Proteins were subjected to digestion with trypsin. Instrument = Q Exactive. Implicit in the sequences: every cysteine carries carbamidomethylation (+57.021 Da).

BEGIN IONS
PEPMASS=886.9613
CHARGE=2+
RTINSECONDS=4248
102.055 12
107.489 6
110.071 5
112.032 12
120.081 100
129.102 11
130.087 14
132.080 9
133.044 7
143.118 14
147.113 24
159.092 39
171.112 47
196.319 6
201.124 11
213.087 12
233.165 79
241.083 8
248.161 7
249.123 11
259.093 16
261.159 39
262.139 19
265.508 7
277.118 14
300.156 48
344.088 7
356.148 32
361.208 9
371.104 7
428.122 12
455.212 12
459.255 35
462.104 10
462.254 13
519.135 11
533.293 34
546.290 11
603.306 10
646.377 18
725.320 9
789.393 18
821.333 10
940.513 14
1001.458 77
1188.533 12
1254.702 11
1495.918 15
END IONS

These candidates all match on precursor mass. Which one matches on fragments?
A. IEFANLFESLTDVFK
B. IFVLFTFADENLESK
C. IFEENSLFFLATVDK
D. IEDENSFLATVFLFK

C (IFEENSLFFLATVDK). Matched fragment ions of the b and y series: 1 for A, 2 for B, 8 for C and 1 for D.

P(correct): 0.99
What each peak is: {"120.081": "imm. F", "233.165": "a(2)", "261.159": "b(2)", "533.293": "y(5)", "147.113": "y(1)", "262.139": "y(2)", "646.377": "y(6)", "130.087": "y(1)-NH3", "940.513": "y(8)", "462.254": "y(4)", "102.055": "imm. E", "129.102": "y(1)-H2O", "361.208": "y(3)"}